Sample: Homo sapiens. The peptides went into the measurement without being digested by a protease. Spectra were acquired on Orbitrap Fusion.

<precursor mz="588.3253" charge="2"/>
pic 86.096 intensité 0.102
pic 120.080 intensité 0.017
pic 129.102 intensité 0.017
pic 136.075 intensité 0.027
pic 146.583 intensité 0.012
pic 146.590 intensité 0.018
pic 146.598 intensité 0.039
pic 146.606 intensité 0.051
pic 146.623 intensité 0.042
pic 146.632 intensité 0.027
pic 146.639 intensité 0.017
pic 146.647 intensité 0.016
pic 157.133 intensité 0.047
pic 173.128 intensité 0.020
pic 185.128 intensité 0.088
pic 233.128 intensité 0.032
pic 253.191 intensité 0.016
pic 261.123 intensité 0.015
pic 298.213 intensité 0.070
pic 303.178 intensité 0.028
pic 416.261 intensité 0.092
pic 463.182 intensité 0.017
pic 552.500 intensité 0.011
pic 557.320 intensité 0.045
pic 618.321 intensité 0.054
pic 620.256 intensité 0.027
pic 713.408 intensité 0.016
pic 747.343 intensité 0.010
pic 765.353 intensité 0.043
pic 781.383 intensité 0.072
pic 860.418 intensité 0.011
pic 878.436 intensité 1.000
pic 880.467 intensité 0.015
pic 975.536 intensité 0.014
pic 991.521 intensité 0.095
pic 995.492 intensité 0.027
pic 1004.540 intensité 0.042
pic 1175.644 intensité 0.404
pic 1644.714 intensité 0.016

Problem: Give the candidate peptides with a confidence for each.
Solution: ALIPYSDQRL
Probability: 99%

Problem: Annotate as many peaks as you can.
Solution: {"y3": 416.261, "y5": 618.321, "y6": 781.383, "y7": 878.436, "y8": 991.521, "b2": 185.128, "b3": 298.213, "y7-H2O": 860.418, "a2": 157.133, "parent": 1175.644, "internal PY-CO": 233.128, "internal PY": 261.123, "internal PYSD": 463.182, "internal PYSDQR": 747.343, "imm(L/I)": 86.096, "imm(Y)": 136.075}

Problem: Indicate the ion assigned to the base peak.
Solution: m/z 878.436 is y7: the last 7 residues (PYSDQRL), charge 1+.

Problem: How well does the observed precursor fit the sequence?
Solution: With a calculated m/z of 588.3246, the error comes to +1.2 ppm.